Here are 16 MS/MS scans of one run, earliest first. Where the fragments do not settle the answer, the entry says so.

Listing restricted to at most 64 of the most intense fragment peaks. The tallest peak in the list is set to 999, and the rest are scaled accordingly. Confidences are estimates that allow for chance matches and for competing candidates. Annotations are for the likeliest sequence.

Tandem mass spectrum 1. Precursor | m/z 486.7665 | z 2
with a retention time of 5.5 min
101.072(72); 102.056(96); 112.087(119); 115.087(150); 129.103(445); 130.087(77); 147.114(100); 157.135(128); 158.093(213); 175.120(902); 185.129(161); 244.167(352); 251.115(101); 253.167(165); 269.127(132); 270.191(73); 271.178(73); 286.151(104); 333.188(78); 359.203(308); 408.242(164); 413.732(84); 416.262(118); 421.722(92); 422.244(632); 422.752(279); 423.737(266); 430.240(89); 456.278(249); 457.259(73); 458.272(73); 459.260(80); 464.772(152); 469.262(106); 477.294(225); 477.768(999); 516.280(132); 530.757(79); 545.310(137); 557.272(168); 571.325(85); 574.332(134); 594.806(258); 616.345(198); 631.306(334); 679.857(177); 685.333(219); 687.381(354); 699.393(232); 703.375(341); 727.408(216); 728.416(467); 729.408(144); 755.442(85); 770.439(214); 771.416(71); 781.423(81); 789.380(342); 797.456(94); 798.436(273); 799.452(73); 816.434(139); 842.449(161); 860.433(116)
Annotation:
* 175.12 = y1 +R
* 416.26 = y3 +QL
* 545.31 = y4 +E
* 616.35 = y5 +A
* 687.38 = y6 +A
* 422.24 = y7(2+) +R
* 286.15 = b2 +ER
* 557.27 = b5 +AAE
* 685.33 = b6 +Q
* 158.09 = y1-NH3
* 271.18 = y2-NH3
* 413.73 = y7-NH3(2+)
* 269.13 = b2-NH3
* 102.06 = a1
* 477.77 = prec-H2O(2+)
* 101.07 = Imm-Q
* 112.09 = Imm-R-NH3
First choice: ERAAEQLR
Posterior probability: 0.99
Alternatives: none in contention
PTMs: none; Share of listed intensity explained: 36%; Bonds covered: 7 of 7; Neutral mass: 971.518 Da; Order taken from the database: none

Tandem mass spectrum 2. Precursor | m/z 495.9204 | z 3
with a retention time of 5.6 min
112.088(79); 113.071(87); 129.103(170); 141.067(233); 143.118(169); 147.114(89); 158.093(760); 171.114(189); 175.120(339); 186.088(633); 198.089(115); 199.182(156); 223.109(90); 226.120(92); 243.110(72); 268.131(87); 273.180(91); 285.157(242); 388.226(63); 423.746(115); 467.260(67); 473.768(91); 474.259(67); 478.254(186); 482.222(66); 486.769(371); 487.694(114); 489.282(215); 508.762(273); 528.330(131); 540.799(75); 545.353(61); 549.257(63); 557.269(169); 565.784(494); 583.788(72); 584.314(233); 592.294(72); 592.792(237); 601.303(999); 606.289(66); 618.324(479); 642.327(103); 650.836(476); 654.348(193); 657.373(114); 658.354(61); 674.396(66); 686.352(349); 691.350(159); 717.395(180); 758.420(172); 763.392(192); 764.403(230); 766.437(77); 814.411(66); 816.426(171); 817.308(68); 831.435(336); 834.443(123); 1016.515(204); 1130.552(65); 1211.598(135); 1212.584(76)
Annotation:
* 147.11 = y1 +K
* 489.28 = y4 +ARD
* 618.32 = y5 +E
* 717.40 = y6 +V
* 831.44 = y7 +N
* 1016.52 = y9 +GQ
* 508.76 = y9(2+)
* 1130.55 = y10 +N
* 565.78 = y10(2+)
* 601.30 = y11(2+) +A
* 650.84 = y12(2+) +V
* 686.35 = y13(2+) +A
* 186.09 = b2 +NA
* 285.16 = b3 +V
* 129.10 = y1-H2O
* 814.41 = y7-NH3
* 557.27 = y10-NH3(2+)
* 592.29 = y11-H2O(2+)
* 592.79 = y11-NH3(2+)
* 642.33 = y12-NH3(2+)
* 268.13 = b3-NH3
* 158.09 = a2
* 143.12 = internal AV-CO
* 171.11 = internal AV
* 243.11 = internal QN
* 112.09 = Imm-R-NH3
First choice: NAVANGQNVEARDK
Posterior probability: 0.99
Alternatives: none in contention
PTMs: none; Share of listed intensity explained: 60%; Bonds covered: 10 of 13; Neutral mass: 1484.739 Da; Order taken from the database: G6-Q7, A11-D13

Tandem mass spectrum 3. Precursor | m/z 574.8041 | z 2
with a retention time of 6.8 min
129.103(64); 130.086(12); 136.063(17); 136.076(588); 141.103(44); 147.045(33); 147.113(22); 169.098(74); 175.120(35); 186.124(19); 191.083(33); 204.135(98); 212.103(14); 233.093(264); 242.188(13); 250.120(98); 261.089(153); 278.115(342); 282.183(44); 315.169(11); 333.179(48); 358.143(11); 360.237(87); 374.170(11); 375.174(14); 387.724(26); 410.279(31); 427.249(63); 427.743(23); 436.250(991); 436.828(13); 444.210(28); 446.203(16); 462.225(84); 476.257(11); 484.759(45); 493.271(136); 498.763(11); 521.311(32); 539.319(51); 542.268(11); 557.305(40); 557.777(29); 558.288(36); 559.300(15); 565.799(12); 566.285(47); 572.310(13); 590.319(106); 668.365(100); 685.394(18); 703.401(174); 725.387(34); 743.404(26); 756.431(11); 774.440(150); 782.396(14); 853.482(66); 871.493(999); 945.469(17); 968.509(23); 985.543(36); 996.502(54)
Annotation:
* 147.11 = y1 +K
* 204.14 = y2 +G
* 333.18 = y3 +E
* 462.23 = y4 +E
* 590.32 = y5 +K
* 703.40 = y6 +L
* 774.44 = y7 +A
* 387.72 = y7(2+)
* 871.49 = y8 +P
* 436.25 = y8(2+)
* 985.54 = y9 +N
* 493.27 = y9(2+)
* 278.12 = b2 +YN
* 375.17 = b3 +P
* 446.20 = b4 +A
* 945.47 = b8
* 129.10 = y1-H2O
* 130.09 = y1-NH3
* 186.12 = y2-H2O
* 315.17 = y3-H2O
* 444.21 = y4-H2O
* 572.31 = y5-H2O
* 685.39 = y6-H2O
* 756.43 = y7-H2O
* 853.48 = y8-H2O
* 427.25 = y8-H2O(2+)
* 968.51 = y9-NH3
* 484.76 = y9-NH3(2+)
* 261.09 = b2-NH3
* 358.14 = b3-NH3
* 542.27 = b5-NH3
* 250.12 = a2
* 565.80 = prec-H2O(2+)
* 566.29 = prec-NH3(2+)
* 141.10 = internal PA-CO
* 169.10 = internal PA
* 212.10 = internal NP
* 242.19 = internal LK
* 282.18 = internal PAL
* 410.28 = internal PALK
* 539.32 = internal PALKE
* 668.37 = internal PALKEE
* 136.08 = Imm-Y
First choice: YNPALKEEGK
Posterior probability: 0.99
Alternatives: none in contention
PTMs: none; Share of listed intensity explained: 86%; Bonds covered: 9 of 9; Neutral mass: 1147.594 Da; Order taken from the database: none

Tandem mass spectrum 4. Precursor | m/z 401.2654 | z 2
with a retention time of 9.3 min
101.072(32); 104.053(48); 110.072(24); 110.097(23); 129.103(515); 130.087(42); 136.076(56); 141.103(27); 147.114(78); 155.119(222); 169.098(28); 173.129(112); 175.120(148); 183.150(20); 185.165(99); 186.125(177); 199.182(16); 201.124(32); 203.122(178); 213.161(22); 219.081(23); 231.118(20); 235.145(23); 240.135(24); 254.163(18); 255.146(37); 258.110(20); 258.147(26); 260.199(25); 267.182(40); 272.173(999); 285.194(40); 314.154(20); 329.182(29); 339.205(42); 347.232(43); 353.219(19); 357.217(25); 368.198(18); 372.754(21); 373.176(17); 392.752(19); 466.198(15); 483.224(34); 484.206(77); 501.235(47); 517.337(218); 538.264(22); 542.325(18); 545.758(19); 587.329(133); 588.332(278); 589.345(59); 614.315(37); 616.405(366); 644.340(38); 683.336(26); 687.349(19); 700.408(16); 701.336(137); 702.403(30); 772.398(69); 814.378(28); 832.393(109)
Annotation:
* 147.11 = y1 +K
* 260.20 = y2 +I
* 347.23 = y3 +S
* 517.34 = y5 +GL
* 616.41 = y6 +V
* 372.75 = y7(2+) +K
* 186.13 = b2 +GK
* 285.19 = b3 +V
* 129.10 = y1-H2O
* 130.09 = y1-NH3
* 169.10 = b2-NH3
* 267.18 = b3-H2O
* 392.75 = prec-NH3(2+)
* 240.14 = internal GLS-H2O
* 258.15 = internal GLS
* 357.22 = internal VGLS
First choice: GKVGLSIK
Posterior probability: 0.99
Alternatives: none in contention
PTMs: none; Share of listed intensity explained: 32%; Bonds covered: 6 of 7; Neutral mass: 800.516 Da; Order taken from the database: G4-L5

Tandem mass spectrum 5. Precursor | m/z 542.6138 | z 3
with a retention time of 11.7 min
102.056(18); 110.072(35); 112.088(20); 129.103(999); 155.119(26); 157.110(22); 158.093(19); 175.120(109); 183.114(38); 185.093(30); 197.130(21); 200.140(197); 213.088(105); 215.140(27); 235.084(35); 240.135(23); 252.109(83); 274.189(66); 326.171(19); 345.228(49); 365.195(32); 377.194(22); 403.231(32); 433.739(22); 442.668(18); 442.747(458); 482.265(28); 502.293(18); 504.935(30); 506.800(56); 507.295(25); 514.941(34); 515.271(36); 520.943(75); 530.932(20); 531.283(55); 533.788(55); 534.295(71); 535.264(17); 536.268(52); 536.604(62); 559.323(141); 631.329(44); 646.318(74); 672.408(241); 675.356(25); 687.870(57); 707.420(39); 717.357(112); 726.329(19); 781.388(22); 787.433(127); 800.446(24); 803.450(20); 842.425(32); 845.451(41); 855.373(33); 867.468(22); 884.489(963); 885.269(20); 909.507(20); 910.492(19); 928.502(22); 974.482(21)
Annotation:
* 175.12 = y1 +R
* 345.23 = y3 +GL
* 531.28 = y5 +AD
* 646.32 = y6 +D
* 717.36 = y7 +A
* 845.45 = y8 +K
* 974.48 = y9 +E
* 631.33 = y12(2+) +STV
* 687.87 = y13(2+) +L
* 252.11 = b2 +NH
* 365.20 = b3 +L
* 781.39 = b7
* 157.11 = y1-H2O
* 158.09 = y1-NH3
* 235.08 = b2-NH3
* 535.26 = b5-H2O
* 536.60 = prec-H2O(3+)
* 102.06 = Imm-E
* 110.07 = Imm-H
* 112.09 = Imm-R-NH3
First choice: NHLSTVEKADADGLR
Posterior probability: 0.99
Alternatives: none in contention
PTMs: none; Share of listed intensity explained: 17%; Bonds covered: 9 of 14; Neutral mass: 1624.820 Da; Order taken from the database: N1-H2, S4-V6, A11-D12, G13-L14
Likely co-fragmented peptide: AKPDLGVEVR [z=2] - b2 200.14, y2 274.19, y3 403.23, y5 559.32, y6 672.41, y7 787.43, y8 884.49, b9 909.51

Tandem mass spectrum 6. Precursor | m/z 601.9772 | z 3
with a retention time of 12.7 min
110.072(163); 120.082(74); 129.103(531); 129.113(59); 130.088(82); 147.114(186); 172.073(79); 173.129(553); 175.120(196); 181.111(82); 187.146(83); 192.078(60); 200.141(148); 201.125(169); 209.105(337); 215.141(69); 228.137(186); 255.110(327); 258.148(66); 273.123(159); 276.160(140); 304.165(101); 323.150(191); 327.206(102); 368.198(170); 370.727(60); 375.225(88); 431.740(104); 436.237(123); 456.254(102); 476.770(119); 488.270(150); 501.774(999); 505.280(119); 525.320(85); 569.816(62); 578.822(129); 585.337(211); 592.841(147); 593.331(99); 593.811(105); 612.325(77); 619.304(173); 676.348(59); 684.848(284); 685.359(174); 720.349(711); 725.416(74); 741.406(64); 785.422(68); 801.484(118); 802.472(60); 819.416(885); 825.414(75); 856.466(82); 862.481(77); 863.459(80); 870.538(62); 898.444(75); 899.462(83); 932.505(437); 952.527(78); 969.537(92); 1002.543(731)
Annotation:
* 147.11 = y1 +K
* 525.32 = y4 +HQI
* 327.21 = y5(2+) +K
* 370.73 = y6(2+) +S
* 952.53 = y8 +PD
* 476.77 = y8(2+)
* 505.28 = y9(2+) +G
* 578.82 = y10(2+) +F
* 684.85 = y12(2+) +PD
* 741.41 = y13(2+) +I
* 209.11 = b2 +AH
* 323.15 = b3 +N
* 436.24 = b4 +I
* 129.10 = y1-H2O
* 130.09 = y1-NH3
* 569.82 = y10-H2O(2+)
* 676.35 = y12-NH3(2+)
* 181.11 = a2
* 110.07 = Imm-H
* 120.08 = Imm-F
First choice: AHNIPDFGPDSKHQIK
Posterior probability: 0.99
Alternatives: none in contention
PTMs: none; Share of listed intensity explained: 25%; Bonds covered: 10 of 15; Neutral mass: 1802.910 Da; Order taken from the database: A1-H2, P5-D6, P9-D10, H13-I15
Likely co-fragmented peptide: NGTIVTMNAQR [z=2] - b2 172.07, y1 175.12, b3 273.12, y5 619.30, y6 720.35, y8 932.51

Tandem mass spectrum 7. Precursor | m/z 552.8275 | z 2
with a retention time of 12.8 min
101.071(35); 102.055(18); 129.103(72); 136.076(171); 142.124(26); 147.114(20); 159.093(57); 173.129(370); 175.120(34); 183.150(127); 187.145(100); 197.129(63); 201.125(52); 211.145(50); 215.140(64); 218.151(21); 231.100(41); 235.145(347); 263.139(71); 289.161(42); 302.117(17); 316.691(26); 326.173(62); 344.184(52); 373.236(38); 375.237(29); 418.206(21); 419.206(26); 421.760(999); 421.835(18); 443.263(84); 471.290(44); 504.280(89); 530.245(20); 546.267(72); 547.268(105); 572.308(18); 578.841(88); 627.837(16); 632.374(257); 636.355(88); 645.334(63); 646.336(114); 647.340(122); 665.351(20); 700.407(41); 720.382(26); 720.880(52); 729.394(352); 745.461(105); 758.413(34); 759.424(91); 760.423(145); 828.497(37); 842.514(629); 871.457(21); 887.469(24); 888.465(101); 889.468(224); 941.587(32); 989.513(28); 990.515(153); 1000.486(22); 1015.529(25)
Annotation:
* 175.12 = y1 +R
* 375.24 = y3 +SI
* 504.28 = y4 +E
* 632.37 = y5 +K
* 316.69 = y5(2+)
* 745.46 = y6 +L
* 373.24 = y6(2+)
* 842.51 = y7 +P
* 421.76 = y7(2+)
* 941.59 = y8 +V
* 471.29 = y8(2+)
* 263.14 = b2 +YV
* 235.15 = a2
* 183.15 = internal PL-CO
* 197.13 = internal VP
* 211.15 = internal PL
* 102.06 = Imm-E
* 136.08 = Imm-Y
First choice: YVPLKESIR
Posterior probability: 0.99
Alternatives: none in contention
PTMs: none; Share of listed intensity explained: 49%; Bonds covered: 7 of 8; Neutral mass: 1103.640 Da; Order taken from the database: S7-I8
Likely co-fragmented peptide: TVWDSQLKKEPGAAK [z=3] - y1 147.11, b2 201.13, y2 218.15, y5 443.26, y6 572.31, y7 700.41, y8 828.50

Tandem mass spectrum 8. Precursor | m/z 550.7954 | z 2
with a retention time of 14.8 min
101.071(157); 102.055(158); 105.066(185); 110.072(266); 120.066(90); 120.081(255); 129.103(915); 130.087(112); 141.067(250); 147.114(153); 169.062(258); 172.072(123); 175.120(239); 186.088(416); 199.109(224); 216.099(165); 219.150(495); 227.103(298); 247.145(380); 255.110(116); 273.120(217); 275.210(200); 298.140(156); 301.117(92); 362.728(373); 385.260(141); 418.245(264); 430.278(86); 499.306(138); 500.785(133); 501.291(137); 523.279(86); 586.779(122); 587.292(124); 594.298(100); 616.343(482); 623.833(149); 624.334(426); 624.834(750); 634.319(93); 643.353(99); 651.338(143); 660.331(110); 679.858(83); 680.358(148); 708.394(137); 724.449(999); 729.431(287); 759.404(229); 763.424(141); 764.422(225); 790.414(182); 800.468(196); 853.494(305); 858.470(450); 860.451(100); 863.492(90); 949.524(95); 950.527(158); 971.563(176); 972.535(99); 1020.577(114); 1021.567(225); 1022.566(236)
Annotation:
* 175.12 = y1 +R
* 430.28 = y4 +AAI
* 616.34 = y6 +GE
* 729.43 = y7 +L
* 800.47 = y8 +A
* 172.07 = b2 +GN
* 301.12 = b3 +E
* 273.12 = a3
* 102.06 = Imm-E
First choice: GNEALGEAAIR
Posterior probability: 0.90
Alternatives: none in contention
PTMs: none; Share of listed intensity explained: 13%; Bonds covered: 6 of 10; Neutral mass: 1099.576 Da; Order taken from the database: G1-N2, G6-E7, A8-I10

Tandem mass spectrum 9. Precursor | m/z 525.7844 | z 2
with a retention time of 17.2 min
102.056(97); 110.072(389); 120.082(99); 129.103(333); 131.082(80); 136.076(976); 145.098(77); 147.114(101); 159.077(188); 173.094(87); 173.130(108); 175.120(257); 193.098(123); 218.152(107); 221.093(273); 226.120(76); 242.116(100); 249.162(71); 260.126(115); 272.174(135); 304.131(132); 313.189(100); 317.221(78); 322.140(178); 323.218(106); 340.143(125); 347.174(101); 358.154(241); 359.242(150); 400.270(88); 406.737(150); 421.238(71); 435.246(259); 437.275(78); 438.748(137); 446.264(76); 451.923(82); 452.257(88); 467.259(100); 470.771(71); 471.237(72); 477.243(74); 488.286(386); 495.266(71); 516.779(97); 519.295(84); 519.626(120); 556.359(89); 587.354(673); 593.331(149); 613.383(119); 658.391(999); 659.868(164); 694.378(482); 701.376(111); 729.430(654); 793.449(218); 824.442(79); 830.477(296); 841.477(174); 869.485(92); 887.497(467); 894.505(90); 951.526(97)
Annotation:
* 175.12 = y1 +R
* 359.24 = y3 +AL
* 488.29 = y4 +E
* 587.35 = y5 +V
* 658.39 = y6 +A
* 729.43 = y7 +A
* 830.48 = y8 +T
* 887.50 = y9 +G
* 221.09 = b2 +YG
* 322.14 = b3 +T
* 406.74 = y8-H2O(2+)
* 869.49 = y9-H2O
* 435.25 = y9-H2O(2+)
* 304.13 = b3-H2O
* 193.10 = a2
* 516.78 = prec-H2O(2+)
* 131.08 = internal GT-CO
* 145.10 = internal TA-CO
* 159.08 = internal GT
* 173.09 = internal TA
* 102.06 = Imm-E
* 136.08 = Imm-Y
First choice: YGTAAVEALR
Posterior probability: 0.99
Alternatives: none in contention
PTMs: none; Share of listed intensity explained: 55%; Bonds covered: 8 of 9; Neutral mass: 1049.554 Da; Order taken from the database: A8-L9
Likely co-fragmented peptide: GYHLYVGGNGGVKPR [z=3] - y2 272.17, b3 358.15, y3 400.27, b4 471.24, y5 556.36, y6 613.38

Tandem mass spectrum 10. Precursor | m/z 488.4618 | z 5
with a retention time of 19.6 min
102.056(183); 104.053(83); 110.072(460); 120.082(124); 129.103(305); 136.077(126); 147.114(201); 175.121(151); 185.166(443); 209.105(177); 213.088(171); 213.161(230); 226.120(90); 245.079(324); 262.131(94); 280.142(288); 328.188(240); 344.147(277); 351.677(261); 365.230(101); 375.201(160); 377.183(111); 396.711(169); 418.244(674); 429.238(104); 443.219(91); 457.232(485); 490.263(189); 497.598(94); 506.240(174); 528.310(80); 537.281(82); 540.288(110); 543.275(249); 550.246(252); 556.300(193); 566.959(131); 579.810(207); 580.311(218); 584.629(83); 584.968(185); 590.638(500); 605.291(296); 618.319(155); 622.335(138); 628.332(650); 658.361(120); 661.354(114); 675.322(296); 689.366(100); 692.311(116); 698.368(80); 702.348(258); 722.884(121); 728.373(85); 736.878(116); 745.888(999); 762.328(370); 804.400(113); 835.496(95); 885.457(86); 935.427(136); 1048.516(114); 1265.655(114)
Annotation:
* 147.11 = y1 +K
* 418.24 = y7(2+)
* 1265.66 = y11
* 745.89 = y13(2+) +PQ
* 497.60 = y13(3+)
* 543.28 = y14(3+) +H
* 566.96 = y15(3+) +A
* 885.46 = y16(2+) +A
* 590.64 = y16(3+)
* 628.33 = y17(3+) +L
* 661.35 = y18(3+) +V
* 213.16 = b2 +IV
* 328.19 = b3 +D
* 457.23 = b4 +E
* 556.30 = b5 +V
* 129.10 = y1-H2O
* 736.88 = y13-H2O(2+)
* 185.17 = a2
* 429.24 = a4
* 209.11 = internal AH
* 226.12 = internal PQ
* 245.08 = internal DE
* 280.14 = internal AAH
* 344.15 = internal VDE
* 443.22 = internal VDEV
* 102.06 = Imm-E
* 110.07 = Imm-H
* 120.08 = Imm-F
First choice: IVDEVLAAHPQSVEDFRAGKEK
Posterior probability: 0.99
Alternatives: none in contention
PTMs: none; Share of listed intensity explained: 59%; Bonds covered: 11 of 21; Neutral mass: 2437.273 Da; Order taken from the database: I1-V2, P10-Q11, S12-D15, F16-E21

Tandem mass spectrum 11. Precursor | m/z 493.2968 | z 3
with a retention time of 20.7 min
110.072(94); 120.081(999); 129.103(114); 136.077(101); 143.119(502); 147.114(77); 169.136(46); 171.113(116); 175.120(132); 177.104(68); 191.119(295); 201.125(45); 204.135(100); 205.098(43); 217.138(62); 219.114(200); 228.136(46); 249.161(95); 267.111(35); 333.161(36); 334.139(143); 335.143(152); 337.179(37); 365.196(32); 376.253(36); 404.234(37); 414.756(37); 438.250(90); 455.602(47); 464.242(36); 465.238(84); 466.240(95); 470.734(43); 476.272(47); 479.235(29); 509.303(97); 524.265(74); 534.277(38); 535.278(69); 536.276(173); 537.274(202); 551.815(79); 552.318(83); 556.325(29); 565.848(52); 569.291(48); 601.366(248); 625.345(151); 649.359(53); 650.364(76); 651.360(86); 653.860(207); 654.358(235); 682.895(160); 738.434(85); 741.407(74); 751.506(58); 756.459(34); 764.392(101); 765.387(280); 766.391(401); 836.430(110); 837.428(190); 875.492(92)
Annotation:
* 175.12 = y1 +R
* 751.51 = y6
* 376.25 = y6(2+)
* 509.30 = y8(2+) +HE
* 565.85 = y9(2+) +L
* 601.37 = y10(2+) +A
* 682.90 = y11(2+) +Y
* 455.60 = y11(3+)
* 249.16 = a2
* 110.07 = Imm-H
* 136.08 = Imm-Y
First choice: LYALHEPLPLRR
Posterior probability: 0.90
Alternatives: none in contention
PTMs: none; Share of listed intensity explained: 14%; Bonds covered: 6 of 11; Neutral mass: 1476.869 Da; Order taken from the database: H5-E6, P7-R11
Likely co-fragmented peptide: GLGFAGVHIGGHNIK [z=3] - y1 147.11, b2 171.11, b3 228.14, y6 625.35, y7 738.43, y8 875.49

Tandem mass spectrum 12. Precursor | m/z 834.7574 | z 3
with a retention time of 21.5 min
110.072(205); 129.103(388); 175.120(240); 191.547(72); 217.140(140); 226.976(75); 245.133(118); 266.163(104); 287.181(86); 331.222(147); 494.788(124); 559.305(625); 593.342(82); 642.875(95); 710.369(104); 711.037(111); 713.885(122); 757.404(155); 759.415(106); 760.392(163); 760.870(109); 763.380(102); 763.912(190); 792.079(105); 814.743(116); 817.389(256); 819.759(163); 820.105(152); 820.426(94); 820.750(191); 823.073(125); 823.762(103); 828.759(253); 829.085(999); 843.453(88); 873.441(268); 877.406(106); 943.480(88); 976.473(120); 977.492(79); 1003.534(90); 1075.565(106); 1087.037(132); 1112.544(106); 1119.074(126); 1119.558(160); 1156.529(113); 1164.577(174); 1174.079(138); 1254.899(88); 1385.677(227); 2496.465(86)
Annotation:
* 175.12 = y1 +R
* 331.22 = y2 +R
* 287.18 = y4(2+) +LE
* 759.42 = y6 +GE
* 494.79 = y8(2+) +KT
* 559.31 = y9(2+) +E
* 760.39 = y12(2+) +WTD
* 873.44 = y14(2+) +PE
* 710.37 = y17(3+) +LNR
* 245.13 = b2 +ML
* 757.40 = b6
* 1385.68 = b11
* 1164.58 = b19(2+)
* 843.45 = y7-NH3
* 217.14 = a2
* 828.76 = prec-H2O(3+)
* 829.09 = prec-NH3(3+)
First choice: MLELNRPEWTDEKTGELERR
Posterior probability: 0.90
Alternatives: none in contention
PTMs: none; Share of listed intensity explained: 47%; Bonds covered: 10 of 19; Neutral mass: 2501.250 Da; Order taken from the database: M1-L2, L4-R6, P7-E8, W9-D11, K13-T14, G15-E16, L17-E18

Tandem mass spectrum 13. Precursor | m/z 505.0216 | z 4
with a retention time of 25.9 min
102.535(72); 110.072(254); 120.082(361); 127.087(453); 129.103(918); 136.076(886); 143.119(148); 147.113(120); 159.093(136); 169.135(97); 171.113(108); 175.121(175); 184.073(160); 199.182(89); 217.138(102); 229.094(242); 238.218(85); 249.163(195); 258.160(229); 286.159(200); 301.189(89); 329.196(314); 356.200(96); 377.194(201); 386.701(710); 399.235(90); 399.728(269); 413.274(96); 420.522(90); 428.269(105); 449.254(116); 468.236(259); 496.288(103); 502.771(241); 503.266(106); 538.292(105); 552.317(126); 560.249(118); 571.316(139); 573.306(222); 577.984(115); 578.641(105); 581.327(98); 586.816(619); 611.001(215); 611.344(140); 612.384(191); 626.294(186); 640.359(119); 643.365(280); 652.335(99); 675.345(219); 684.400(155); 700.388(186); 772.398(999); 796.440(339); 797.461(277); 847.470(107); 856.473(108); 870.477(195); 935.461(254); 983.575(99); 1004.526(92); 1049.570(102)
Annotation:
* 147.11 = y1 +K
* 675.35 = y6
* 772.40 = y7 +P
* 386.70 = y7(2+)
* 935.46 = y8 +Y
* 468.24 = y8(2+)
* 581.33 = y10(2+) +LL
* 577.98 = y15(3+)
* 286.16 = b2 +VW
* 399.24 = b3 +L
* 856.47 = b7
* 129.10 = y1-H2O
* 258.16 = a2
* 428.27 = internal WLK
* 626.29 = internal PNNKGD
* 136.08 = Imm-Y
* 159.09 = Imm-W
First choice: VWLKEAELLYPNNKGDK
Posterior probability: 0.90
Alternatives: none in contention
PTMs: none; Share of listed intensity explained: 40%; Bonds covered: 7 of 16; Neutral mass: 2016.057 Da; Order taken from the database: V1-W2, K4-E7, N12-D16

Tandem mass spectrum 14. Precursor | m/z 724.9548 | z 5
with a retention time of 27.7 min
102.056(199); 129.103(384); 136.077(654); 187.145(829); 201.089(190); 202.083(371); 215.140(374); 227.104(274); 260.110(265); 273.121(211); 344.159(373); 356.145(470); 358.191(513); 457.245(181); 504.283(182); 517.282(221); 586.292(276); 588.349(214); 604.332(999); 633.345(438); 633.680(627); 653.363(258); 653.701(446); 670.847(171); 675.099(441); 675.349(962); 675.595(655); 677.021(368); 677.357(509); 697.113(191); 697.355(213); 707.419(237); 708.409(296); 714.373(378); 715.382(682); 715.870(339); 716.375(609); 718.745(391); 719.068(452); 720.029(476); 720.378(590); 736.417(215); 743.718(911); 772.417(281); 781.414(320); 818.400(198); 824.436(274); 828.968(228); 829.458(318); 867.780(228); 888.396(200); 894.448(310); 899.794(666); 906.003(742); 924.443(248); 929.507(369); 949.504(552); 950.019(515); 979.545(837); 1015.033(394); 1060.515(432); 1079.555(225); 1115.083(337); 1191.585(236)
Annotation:
* 504.28 = y4
* 715.38 = y6 +PN
* 358.19 = y6(2+)
* 697.36 = y6-H2O
* 677.36 = b11-NH3(2+)
* 102.06 = Imm-E
* 136.08 = Imm-Y
First choice: LYDHLFLKENPDDTGEGEDFKTNLNPNSLER
Posterior probability: 0.60
Alternatives: none in contention
Neutral mass: 3619.738 Da

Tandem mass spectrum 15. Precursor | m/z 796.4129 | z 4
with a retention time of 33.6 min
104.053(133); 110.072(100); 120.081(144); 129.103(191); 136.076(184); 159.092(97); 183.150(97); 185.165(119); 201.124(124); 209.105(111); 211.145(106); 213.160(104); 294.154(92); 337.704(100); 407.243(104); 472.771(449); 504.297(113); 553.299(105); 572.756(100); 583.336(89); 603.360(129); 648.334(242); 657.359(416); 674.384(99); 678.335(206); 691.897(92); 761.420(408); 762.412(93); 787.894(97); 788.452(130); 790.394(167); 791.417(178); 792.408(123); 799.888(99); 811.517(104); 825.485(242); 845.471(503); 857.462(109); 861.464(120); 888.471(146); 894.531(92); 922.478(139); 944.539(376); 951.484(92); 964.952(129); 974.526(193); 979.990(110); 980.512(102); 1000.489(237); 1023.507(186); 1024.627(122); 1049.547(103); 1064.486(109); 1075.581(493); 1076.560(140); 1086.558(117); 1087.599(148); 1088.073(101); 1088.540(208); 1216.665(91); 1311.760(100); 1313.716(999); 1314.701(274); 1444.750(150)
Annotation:
* 678.34 = y7
* 791.42 = y8 +L
* 888.47 = y9 +P
* 1086.56 = y11 +PT
* 799.89 = y15(2+)
* 964.95 = y18(2+) +GWS
* 1000.49 = y19(2+) +A
* 213.16 = b2 +LV
* 825.49 = b7
* 129.10 = y1-H2O
* 504.30 = b9-H2O(2+)
* 583.34 = b11-H2O(2+)
* 1088.54 = b20-H2O(2+)
* 185.17 = a2
* 104.05 = Imm-M
* 110.07 = Imm-H
* 136.08 = Imm-Y
* 159.09 = Imm-W
First choice: LVLRDIDISSAAGWSPHDYPTPLMAGTGNK
Posterior probability: 0.90
Alternatives: none in contention
PTMs: none; Share of listed intensity explained: 24%; Bonds covered: 9 of 29; Neutral mass: 3181.622 Da; Order taken from the database: L1-V2, L3-D7, I8-A11, G13-S15, P16-Y19, P20-T21, M24-K30
Likely co-fragmented peptide: HAPVVVAGNVMPELNVLSVESAR [z=3] - b2 209.11, b6 603.36, y6 648.33, y7 761.42, b9 845.47, b10 944.54, y9 974.53, b11 1075.58, y11 1216.67, y12 1313.72, y13 1444.75

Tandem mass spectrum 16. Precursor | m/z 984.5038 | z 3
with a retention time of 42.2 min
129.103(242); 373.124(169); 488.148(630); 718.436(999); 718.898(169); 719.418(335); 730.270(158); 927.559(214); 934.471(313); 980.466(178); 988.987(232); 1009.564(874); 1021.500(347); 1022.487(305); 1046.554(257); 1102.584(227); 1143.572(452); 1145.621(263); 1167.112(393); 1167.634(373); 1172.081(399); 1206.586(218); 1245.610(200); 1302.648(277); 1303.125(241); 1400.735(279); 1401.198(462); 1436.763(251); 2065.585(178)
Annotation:
* 718.44 = y6
* 1046.55 = y9 +NVD
* 1145.62 = y10 +V
* 1436.76 = y12 +YK
* 718.90 = y12(2+)
* 1009.56 = y17(2+)
* 1102.58 = y19(2+) +SV
* 1167.11 = y20(2+) +E
* 373.12 = b4-H2O
* 488.15 = b5-H2O
* 730.27 = b7-H2O
First choice: EGGM(ox)DIESVPEELIYKVNVDPIYGLR
Posterior probability: 0.90
Alternatives: none in contention
PTMs: oxidation on M4; Share of listed intensity explained: 46%; Bonds covered: 7 of 25; Neutral mass: 2950.490 Da; Order taken from the database: E1-I6, S8-V9, P10-I14, Y15-K16, N18-D20, P21-R26

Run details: Organism: Acididesulfobacillus acetoxydans. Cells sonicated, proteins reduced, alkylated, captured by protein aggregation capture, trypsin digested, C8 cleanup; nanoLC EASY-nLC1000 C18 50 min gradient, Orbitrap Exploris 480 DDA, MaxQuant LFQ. Sample details: strain: DSM 29876; material: cells; medium: anoxic basal medium with glycerol and yeast extract; time: mid-exponential phase; treatment: nitrate as electron acceptor (20 mM nitrate). Protein cleavage by trypsin. Precursors were fragmented using HCD; instrument: Orbitrap Exploris 480.